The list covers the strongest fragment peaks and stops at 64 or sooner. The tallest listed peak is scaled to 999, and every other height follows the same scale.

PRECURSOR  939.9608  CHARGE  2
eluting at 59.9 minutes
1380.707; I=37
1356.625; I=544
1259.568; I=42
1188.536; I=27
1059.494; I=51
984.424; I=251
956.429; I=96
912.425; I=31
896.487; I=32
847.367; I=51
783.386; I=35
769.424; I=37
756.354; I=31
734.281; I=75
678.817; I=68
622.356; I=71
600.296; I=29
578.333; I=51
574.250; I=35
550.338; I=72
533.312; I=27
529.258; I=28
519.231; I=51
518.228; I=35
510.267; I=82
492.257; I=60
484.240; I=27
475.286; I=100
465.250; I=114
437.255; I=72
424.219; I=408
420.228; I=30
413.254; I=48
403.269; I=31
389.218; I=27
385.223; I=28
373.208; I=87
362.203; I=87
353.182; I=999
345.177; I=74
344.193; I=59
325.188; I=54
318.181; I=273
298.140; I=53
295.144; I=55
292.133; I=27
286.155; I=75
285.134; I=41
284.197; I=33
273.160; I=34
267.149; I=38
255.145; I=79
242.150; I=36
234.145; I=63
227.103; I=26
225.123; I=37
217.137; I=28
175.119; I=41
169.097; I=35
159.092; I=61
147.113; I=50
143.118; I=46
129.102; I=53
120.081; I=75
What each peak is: 147.113 [y(1) +K]; 373.208 [y(3) +PE]; 510.267 [y(4) +H]; 783.386 [y(6) +C[+57.0215]I]; 912.425 [y(7) +E]; 1059.494 [y(8) +F]; 1188.536 [y(9) +E]; 1259.568 [y(10) +A]; 1356.625 [y(11) +P]; 678.817 [y(11)^2]; 225.123 [b(2) +[-17.0265]-QL]; 353.182 [b(3) +Q]; 424.219 [b(4) +A]; 129.102 [y(1)-H2O]; 492.257 [y(4)-H2O]; 325.188 [a(3)]; 169.097 [int PA]; 227.103 [int PE]; 242.150 [int LQ]; 298.140 [int PAE]; 574.250 [int PAEFE]; 734.281 [int PAEFEC[+57.0215]]; 120.081 [imm. F]
ID: [-17.0265]-QLQAVPAEFEC[+57.0215]IHPEK
Confidence: high, 99%
PTMs: cyclisation to pyroglutamate on the N-terminus and carbamidomethylation on C11
Elemental formula: C84H127N21O26S
Intensity explained: 54%
Backbone bonds with an ion: 12 of 15
Measured neutral mass: 1877.907 Da

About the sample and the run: Organism: Homo sapiens. Experimental condition: clinical group: histologically normal; time: adult; material: CD4+ T cells; extract: basic reversed-phase peptide fractionation; method: basic reversed-phase fractionation, LTQ Orbitrap Elite; fraction: 03. Fragmentation method: HCD.